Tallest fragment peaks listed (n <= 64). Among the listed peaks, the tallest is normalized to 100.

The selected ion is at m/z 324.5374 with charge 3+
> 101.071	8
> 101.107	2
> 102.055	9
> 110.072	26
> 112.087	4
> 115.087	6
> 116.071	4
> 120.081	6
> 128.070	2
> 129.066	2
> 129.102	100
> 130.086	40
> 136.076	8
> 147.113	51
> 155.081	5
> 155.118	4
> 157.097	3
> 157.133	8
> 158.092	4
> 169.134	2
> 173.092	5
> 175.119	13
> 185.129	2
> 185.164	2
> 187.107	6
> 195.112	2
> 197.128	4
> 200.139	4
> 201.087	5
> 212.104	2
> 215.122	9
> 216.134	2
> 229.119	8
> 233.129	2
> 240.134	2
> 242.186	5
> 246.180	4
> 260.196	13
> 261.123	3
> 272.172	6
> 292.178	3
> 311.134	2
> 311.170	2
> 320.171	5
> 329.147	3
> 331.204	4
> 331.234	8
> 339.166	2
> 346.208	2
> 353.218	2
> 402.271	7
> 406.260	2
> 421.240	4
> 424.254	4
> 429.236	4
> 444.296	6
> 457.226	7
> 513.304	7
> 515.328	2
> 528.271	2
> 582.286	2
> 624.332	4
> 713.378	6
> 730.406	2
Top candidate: IKAEQAALK
Estimated confidence: highly likely, 90%
Modified residues: none
Chemical formula: C43H78N12O13
Theoretical neutral mass: 970.5811 Da
Intensity explained: 57%
Bond coverage: 5 of 8
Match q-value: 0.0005
From protein: LsmAD domain-containing protein (NCU05400, Q1K8R9)
Position in protein: 519-527
Assignments:
101.071,imm Q
101.107,imm K
102.055,imm E
129.102,y1-18
130.086,y1-17
147.113,y1
242.186,b2
260.196,y2
311.134,internal-AEQ-18
329.147,internal-AEQ
331.234,y3
402.271,y4
421.240,y8-17^2
424.254,b4-18
513.304,y5-17
624.332,b6-17
713.378,y7-17
730.406,y7

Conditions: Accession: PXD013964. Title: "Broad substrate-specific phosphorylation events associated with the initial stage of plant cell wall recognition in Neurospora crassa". The material is from Neurospora crassa. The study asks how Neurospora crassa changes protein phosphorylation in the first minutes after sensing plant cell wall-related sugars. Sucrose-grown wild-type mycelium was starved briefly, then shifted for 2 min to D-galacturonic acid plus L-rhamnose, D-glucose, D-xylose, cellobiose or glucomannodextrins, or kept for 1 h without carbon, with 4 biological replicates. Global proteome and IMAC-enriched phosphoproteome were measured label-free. Sample conditions: strain: FGSC 2489; genotype: wild type; medium: Vogel's salts, pre-grown on 2% sucrose; treatment: glucomannodextrins; dose: 2 mM; time: 2 minute. Peptides were produced with trypsin as the protease. The measurements were made on Q Exactive.